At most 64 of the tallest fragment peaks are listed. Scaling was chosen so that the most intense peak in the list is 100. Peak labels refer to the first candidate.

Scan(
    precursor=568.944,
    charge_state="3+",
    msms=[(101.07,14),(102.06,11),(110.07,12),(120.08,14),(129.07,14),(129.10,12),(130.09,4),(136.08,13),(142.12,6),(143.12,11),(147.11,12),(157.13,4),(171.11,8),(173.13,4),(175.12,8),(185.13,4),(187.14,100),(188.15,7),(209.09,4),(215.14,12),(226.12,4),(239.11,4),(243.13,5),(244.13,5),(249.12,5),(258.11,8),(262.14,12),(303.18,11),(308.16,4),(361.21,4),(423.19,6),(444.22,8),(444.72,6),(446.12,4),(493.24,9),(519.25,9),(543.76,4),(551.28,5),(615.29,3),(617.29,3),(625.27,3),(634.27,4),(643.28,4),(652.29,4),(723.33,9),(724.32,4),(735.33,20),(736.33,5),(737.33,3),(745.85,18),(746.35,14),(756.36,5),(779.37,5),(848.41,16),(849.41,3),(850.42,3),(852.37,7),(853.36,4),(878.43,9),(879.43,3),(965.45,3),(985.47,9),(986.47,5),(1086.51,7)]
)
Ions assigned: imm. F (120.08); imm. Y (136.08); y1-H2O (157.13); b2 (173.13); y1 (175.12); y4++ (244.13); a3 (258.11); y2 (303.18); y9++ (543.76); y10++ (617.29); y13-H3PO4++ (746.35); y8 (985.47); y8 isotope (986.47); y9 (1086.51)
Peptide matches:
- DGIWFTPS[Phospho]YAALKR | likely
- DGIWFTPSY[Phospho]AALKR | unlikely

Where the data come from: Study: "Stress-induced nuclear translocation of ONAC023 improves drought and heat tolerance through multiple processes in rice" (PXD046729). Source species: Oryza sativa. Sample conditions: strain: Zhonghua 11 (japonica); material: seedlings; extract: anti-FLAG immunoprecipitation, in-gel trypsin digest. Acquisition was done on LTQ Orbitrap Velos. Expect fragment mass errors of up to 0.5 m/z.